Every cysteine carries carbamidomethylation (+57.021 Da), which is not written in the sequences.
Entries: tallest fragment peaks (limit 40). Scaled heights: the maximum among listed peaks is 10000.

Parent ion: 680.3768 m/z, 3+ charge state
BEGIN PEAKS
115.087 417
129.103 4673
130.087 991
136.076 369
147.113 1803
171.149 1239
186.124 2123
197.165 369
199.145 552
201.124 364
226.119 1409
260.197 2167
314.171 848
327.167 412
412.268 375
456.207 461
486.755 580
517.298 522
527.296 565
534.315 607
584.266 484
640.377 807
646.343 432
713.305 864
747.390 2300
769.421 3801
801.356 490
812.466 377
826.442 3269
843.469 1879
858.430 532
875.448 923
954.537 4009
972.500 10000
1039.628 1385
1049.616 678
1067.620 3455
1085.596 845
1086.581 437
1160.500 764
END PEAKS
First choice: AAIRDIEGKLPQTEQELK, 0.99
Modifications: none
Chemical formula: C88H151N25O30
Organism: Homo sapiens
Order not shown by the fragments: A1-R4, Q15-E16
Fragment annotation: [(115.087, "a_2"), (129.103, "y_1-H2O"), (130.087, "y_1-NH3"), (147.113, "y_1"), (186.124, "int. GK"), (226.119, "int. PQ"), (260.197, "y_2"), (327.167, "int. PQT"), (412.268, "b_4"), (456.207, "int. PQTE"), (486.755, "y_8^2"), (517.298, "y_4"), (527.296, "b_5"), (534.315, "b_10^2"), (584.266, "int. PQTEQ"), (640.377, "b_6"), (646.343, "y_5"), (713.305, "int. PQTEQE"), (747.390, "y_6"), (769.421, "b_7"), (826.442, "b_8"), (875.448, "y_7"), (954.537, "b_9"), (972.500, "y_8"), (1039.628, "a_10"), (1049.616, "b_10-H2O"), (1067.620, "b_10")]

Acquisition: The sample analysed here came from Homo sapiens. Recorded for this sample: strain: HEK293T; material: cells; method: Q Exactive, data-dependent MS/MS. Proteins were digested with trypsin. The fragmentation method was HCD.